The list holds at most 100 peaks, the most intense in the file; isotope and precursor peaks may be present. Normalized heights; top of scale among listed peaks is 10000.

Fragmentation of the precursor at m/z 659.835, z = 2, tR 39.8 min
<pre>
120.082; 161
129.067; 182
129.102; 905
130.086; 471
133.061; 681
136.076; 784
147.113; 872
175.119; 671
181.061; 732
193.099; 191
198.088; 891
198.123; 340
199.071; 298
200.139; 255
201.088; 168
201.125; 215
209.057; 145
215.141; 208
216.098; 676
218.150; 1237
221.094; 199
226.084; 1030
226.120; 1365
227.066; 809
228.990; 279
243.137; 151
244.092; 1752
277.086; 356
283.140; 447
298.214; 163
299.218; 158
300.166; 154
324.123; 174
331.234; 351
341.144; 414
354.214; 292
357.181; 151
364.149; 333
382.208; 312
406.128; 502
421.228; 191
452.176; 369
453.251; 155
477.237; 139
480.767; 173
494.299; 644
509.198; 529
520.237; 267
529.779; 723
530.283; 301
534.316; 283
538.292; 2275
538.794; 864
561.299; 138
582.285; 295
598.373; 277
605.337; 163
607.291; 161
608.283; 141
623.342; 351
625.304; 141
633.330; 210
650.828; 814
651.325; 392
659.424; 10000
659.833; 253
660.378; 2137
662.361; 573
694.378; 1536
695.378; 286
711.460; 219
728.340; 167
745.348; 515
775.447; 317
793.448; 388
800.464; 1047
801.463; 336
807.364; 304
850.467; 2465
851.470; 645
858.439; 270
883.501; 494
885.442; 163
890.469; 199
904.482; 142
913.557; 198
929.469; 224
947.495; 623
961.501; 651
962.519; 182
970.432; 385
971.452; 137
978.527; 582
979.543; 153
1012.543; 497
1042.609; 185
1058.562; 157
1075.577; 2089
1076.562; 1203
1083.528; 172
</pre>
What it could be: no confident match
Measured neutral mass: 1317.655 Da

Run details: The sample: organism: Metallosphaera javensis and Candidatus Micrarchaeota ARM-1; material: whole cells; treatment: co-culture with symbiont ARM-1. Proteolysis: trypsin. The instrument in this experiment was Orbitrap Exploris 480; ions were fragmented by HCD.